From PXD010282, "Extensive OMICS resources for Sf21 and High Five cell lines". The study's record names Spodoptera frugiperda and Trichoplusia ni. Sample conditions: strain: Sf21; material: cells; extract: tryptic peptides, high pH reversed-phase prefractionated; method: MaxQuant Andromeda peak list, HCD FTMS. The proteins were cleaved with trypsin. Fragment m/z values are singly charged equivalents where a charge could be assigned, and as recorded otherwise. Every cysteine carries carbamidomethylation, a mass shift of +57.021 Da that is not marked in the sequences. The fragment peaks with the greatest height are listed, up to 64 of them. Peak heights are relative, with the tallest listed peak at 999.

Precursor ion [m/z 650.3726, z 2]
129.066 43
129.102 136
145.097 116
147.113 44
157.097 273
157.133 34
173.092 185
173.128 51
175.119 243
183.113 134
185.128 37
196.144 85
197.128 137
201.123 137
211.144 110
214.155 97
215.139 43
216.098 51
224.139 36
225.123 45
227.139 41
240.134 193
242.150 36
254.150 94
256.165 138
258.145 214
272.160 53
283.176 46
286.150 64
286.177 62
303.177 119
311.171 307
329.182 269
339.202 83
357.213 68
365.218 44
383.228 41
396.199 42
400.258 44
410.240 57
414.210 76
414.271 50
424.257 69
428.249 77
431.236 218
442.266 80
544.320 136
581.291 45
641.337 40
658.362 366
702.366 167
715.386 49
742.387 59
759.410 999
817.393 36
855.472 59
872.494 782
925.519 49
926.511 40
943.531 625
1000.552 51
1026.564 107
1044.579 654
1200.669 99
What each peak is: {"759.41": "y6", "872.49": "y7", "1044.58": "y9", "943.53": "y8", "658.36": "y5", "311.17": "int LTN-H2O", "157.10": "b2", "329.18": "int LTN", "175.12": "y1", "431.24": "y3", "258.15": "int GVT", "240.13": "int GVT-H2O", "173.09": "int TA", "256.17": "b3", "201.12": "int VT", "197.13": "int LT-H2O", "129.10": "a2", "544.32": "y4", "183.11": "int VT-H2O", "303.18": "y2", "145.10": "int TA-CO", "1026.56": "y9-H2O", "1200.67": "y11", "214.16": "int IQ-CO", "254.15": "int VTA-H2O", "339.20": "b4-H2O", "442.27": "int LTNI", "428.25": "b5", "414.21": "y3-NH3", "357.21": "b4", "286.15": "y2-NH3", "286.18": "int TAL", "855.47": "y7-NH3", "742.39": "y6-NH3", "410.24": "b5-H2O", "272.16": "int VTA", "216.10": "int TN", "173.13": "int VT-CO", "925.52": "y8-H2O", "400.26": "a5", "215.14": "int LT", "926.51": "y8-NH3", "641.34": "y5-NH3", "185.13": "int AL", "242.15": "int IQ", "157.13": "int AL-CO"}
What it could be:
  VGVTALTNIQQR (0.99)
PTMs: none
Calculated mass: 1298.7306 Da